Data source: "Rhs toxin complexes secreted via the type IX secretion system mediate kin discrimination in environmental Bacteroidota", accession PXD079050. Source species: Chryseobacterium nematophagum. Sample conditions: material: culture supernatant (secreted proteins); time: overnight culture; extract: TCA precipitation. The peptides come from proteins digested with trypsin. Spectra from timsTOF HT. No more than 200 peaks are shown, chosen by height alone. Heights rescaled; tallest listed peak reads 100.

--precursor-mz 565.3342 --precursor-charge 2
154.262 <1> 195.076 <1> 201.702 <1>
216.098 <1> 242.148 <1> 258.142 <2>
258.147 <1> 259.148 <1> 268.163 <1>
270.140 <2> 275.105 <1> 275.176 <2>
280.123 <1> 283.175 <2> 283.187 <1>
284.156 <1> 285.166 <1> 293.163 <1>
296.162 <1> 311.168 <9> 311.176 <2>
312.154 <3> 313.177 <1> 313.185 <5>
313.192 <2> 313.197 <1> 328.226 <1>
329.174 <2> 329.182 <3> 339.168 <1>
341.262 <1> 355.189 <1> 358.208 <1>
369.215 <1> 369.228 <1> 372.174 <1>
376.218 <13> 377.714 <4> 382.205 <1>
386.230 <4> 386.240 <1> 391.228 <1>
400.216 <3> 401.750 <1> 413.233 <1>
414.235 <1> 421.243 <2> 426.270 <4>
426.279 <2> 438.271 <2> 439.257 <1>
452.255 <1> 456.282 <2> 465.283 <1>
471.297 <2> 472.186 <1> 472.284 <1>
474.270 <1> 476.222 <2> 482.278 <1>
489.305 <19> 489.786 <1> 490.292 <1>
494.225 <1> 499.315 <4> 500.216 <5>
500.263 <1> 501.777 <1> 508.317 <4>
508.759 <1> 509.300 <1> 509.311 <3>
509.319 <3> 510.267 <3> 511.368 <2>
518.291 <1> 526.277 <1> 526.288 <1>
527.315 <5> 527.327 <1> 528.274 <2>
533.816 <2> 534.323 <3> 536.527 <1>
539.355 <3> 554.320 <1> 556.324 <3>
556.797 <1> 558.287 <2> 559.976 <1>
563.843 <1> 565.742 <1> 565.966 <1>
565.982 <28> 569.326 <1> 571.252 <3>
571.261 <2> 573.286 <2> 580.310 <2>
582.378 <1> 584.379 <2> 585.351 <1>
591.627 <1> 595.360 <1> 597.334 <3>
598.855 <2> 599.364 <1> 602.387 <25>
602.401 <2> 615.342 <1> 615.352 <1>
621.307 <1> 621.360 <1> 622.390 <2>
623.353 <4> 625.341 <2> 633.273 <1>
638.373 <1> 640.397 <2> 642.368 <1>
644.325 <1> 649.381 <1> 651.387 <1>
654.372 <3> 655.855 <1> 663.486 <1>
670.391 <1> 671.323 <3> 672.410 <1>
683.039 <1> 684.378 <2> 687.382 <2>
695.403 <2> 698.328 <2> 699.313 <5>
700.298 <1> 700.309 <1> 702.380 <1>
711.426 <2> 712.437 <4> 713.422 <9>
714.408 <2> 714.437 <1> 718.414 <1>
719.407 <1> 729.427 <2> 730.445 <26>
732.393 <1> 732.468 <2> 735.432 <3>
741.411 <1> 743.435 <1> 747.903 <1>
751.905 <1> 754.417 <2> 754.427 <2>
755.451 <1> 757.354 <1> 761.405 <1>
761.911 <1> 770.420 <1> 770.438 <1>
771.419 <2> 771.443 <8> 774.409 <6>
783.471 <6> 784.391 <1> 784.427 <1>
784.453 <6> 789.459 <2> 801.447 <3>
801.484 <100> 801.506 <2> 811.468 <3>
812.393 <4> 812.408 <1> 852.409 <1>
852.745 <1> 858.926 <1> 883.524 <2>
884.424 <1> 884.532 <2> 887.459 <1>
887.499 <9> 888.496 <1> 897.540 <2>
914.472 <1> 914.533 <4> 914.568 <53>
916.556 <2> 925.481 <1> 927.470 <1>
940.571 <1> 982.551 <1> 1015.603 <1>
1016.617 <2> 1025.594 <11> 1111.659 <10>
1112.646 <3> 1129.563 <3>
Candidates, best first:
1) NTIAQILTQK 99%
Chemical formula: C49H88N14O16
Calculated mass: 1128.6503 Da
Precursor mass error: +3.2 ppm
Bonds covered: 8 of 9
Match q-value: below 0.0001
Protein match: Alpha/beta hydrolase (D1632_03905, A0A3M7LG72)
Protein's organism: Chryseobacterium nematophagum
Order taken from the database: Q9-K10
Peak annotations:
- y2, 275.18
- y3, 376.22
- y4, 489.31
- y5, 602.39
- y6, 730.45
- y7, 801.48
- y8, 914.57
- y9, 1015.60
- y9^2+, 508.32
- b2, 216.10
- b3, 329.18
- b4, 400.22
- b5, 528.27
- y2-NH3, 258.14
- y3-H2O, 358.21
- y4-H2O, 471.30
- y4-NH3, 472.28
- y5-H2O, 584.38
- y5-NH3, 585.35
- y6-H2O, 712.44
- y6-NH3, 713.42
- y7-H2O, 783.47
- y7-NH3, 784.45
- y8-NH3, 897.54
- y9-H2O^2+, 499.32
- b3-H2O, 311.17
- b3-NH3, 312.15
- b4-H2O, 382.21
- b5-H2O, 510.27
- b6-H2O, 623.35
- precursor-H2O^2+, 556.32
- internal QI, 242.15
- internal IAQ, 313.19
- internal ILT, 328.23
- internal TIAQ, 414.24
- internal IAQI, 426.27
- internal QILT, 456.28
Further peaks fit a co-eluting peptide: MIISNVIADR/2 at m/z 566.31, with y4 474.27, y6 687.38, b7 771.44, y7 774.41, y8 887.50